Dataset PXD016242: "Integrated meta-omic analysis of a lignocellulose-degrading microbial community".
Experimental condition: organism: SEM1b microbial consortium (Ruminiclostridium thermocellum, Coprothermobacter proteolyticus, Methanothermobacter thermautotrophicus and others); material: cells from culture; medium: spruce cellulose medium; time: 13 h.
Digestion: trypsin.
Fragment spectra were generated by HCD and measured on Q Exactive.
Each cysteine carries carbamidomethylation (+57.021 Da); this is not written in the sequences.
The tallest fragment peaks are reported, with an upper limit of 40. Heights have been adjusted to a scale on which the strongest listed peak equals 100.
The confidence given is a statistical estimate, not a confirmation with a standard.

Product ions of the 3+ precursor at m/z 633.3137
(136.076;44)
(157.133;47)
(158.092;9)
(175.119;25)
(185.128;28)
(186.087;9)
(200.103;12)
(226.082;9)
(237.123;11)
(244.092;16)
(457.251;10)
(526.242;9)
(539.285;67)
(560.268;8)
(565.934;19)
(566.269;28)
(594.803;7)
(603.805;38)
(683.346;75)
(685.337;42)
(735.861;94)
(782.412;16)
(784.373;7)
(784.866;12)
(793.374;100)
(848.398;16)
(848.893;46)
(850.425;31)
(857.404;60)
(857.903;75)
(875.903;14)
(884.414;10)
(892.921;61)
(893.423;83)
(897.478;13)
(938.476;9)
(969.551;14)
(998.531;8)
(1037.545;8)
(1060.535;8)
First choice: LAQDTYEARPNIMGYR, 99%
Molecular formula: C82H128N24O26S; Calculated mass: 1896.9152 Da; Share of listed intensity explained: 79%; Backbone bonds with an ion: 10 of 15; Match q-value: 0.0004; Protein's organism: Coprothermobacter proteolyticus; Precursor neutral mass: 1896.919 Da; Stretches of unproven order: A8-R9, P10-I12, M13-Y15
Fragment matches: [(136.076, "imm. Y"), (157.133, "a2"), (158.092, "y1-NH3"), (175.119, "y1"), (185.128, "b2"), (200.103, "internal AQ"), (244.092, "internal QD"), (526.242, "y4"), (539.285, "y9 2+"), (594.803, "y10-H2O 2+"), (603.805, "y10 2+"), (685.337, "y11 2+"), (735.861, "y12 2+"), (784.373, "y13-H2O 2+"), (784.866, "y13-NH3 2+"), (793.374, "y13 2+"), (848.398, "y14-H2O 2+"), (848.893, "y14-NH3 2+"), (850.425, "y7"), (857.404, "y14 2+"), (857.903, "y14 2+ isotope"), (884.414, "y15-NH3 2+"), (892.921, "y15 2+"), (893.423, "y15 2+ isotope"), (1060.535, "y9-NH3")]